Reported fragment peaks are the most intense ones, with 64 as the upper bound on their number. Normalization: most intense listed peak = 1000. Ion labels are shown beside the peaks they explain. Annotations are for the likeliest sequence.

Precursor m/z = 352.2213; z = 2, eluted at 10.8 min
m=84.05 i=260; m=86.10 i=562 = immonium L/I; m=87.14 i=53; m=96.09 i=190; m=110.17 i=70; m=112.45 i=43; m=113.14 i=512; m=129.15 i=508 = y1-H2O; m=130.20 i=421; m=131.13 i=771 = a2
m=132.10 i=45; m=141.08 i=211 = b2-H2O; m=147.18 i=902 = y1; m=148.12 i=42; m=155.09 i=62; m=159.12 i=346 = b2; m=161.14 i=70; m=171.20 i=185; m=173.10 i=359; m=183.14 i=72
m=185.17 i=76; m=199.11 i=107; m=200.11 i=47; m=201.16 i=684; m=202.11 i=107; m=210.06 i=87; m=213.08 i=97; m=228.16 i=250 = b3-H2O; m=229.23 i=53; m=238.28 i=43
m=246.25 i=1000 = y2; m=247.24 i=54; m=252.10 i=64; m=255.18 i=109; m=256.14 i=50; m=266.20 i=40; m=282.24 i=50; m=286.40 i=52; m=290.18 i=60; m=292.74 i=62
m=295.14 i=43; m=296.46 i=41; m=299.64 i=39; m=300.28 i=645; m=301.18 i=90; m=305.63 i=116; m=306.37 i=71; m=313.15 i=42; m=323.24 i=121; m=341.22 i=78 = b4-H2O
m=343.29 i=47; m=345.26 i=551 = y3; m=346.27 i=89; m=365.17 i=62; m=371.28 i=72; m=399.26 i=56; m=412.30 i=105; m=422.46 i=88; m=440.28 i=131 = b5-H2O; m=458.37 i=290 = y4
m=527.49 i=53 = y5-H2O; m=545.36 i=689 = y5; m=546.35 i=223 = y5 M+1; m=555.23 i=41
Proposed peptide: GTSLVVK (confident)
Calculated monoisotopic mass: 702.4276 Da; Intensity explained: 52%; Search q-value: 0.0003; Species: Homo sapiens; Residues the ladder does not order: G1-T2

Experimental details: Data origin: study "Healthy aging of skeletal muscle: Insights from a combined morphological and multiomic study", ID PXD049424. The sample material stems from Homo sapiens. Proteins were cut into peptides with trypsin. Fragmentation by HCD; spectra measured on Orbitrap Fusion Lumos. Fragment tolerance: 0.5 m/z.